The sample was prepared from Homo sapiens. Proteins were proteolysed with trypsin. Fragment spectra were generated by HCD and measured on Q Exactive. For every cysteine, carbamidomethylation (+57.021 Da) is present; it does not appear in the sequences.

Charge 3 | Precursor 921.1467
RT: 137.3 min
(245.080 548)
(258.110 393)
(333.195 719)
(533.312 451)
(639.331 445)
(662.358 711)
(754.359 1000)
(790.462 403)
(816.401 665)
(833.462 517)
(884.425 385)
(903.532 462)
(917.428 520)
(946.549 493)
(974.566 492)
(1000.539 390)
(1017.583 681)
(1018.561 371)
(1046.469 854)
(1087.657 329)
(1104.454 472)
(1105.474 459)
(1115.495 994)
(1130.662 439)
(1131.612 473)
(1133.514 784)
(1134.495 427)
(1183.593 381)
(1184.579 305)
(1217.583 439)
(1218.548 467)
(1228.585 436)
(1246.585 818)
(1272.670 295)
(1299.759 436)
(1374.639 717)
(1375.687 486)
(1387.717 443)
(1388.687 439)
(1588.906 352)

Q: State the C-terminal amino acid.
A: Lysine, written K.

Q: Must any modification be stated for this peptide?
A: The answer is yes: carbamylation on K18.

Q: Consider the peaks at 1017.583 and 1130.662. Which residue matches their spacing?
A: The spacing comes out at 113.079. That corresponds to leucine or isoleucine (L/I), residue mass 113.084.

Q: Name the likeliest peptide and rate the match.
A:
1) HSFGPLDYESLQQELALK[+43.0058]ETVWK (probable)

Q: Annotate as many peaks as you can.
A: 258.110 internal QE | 333.195 y2 | 533.312 y4 | 639.331 b6 | 662.358 y5 | 754.359 b7 | 833.462 y6 | 917.428 b8 | 946.549 y7 | 1017.583 y8 | 1046.469 b9 | 1115.495 b10-H2O | 1130.662 y9 | 1228.585 b11-H2O | 1246.585 b11 | 1374.639 b12

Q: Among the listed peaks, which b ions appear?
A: b6, b7, b8, b9, b11 and b12.